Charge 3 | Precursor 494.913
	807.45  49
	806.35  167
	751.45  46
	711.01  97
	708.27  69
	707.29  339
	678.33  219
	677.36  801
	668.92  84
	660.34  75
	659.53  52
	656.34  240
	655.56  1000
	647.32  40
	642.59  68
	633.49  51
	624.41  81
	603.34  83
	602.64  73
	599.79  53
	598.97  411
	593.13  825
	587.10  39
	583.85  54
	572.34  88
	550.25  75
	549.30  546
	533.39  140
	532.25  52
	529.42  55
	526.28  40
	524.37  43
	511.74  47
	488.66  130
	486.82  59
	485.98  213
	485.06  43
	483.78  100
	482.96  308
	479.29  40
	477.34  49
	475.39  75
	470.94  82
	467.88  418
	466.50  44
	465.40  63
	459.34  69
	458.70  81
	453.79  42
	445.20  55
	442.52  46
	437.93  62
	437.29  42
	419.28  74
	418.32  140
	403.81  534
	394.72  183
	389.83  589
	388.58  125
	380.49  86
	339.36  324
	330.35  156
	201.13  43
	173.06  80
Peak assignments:
ion	m/z
y12++	655.56
y6	677.36
y5	549.30
b8++	403.81
b9++	467.88
b7	707.29
y6++	339.36
y6 iso1	678.33
b8-H2O++	394.72
b8	806.35
b10++	533.39
y4	418.32
y7++	388.58
b13++	668.92
y11-H2O++	603.34
b9-H2O++	458.70
b12-H2O++	624.41
b2	173.06
y5 iso1	550.25
b7 iso1	708.27
b5	445.20
b11++	583.85
b12++	633.49
b8 iso1	807.45
y2-NH3	201.13
Ranking:
1. GDSKGDFVQMTVAK [almost certain, 99%]
Modified residues: none
Calculated mass: 1481.7184 Da
Backbone bonds with an ion: 9 of 13
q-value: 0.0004

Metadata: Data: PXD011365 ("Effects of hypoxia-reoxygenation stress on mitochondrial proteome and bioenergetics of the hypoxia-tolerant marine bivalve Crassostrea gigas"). The specimen is from Magallana gigas. The sample: material: gill mitochondria; extract: phosphoprotein-enriched mitochondrial proteins. The proteins were cleaved with trypsin. The fragmentation method was CID. Fragments were measured at unit resolution, so match them within 0.5 m/z.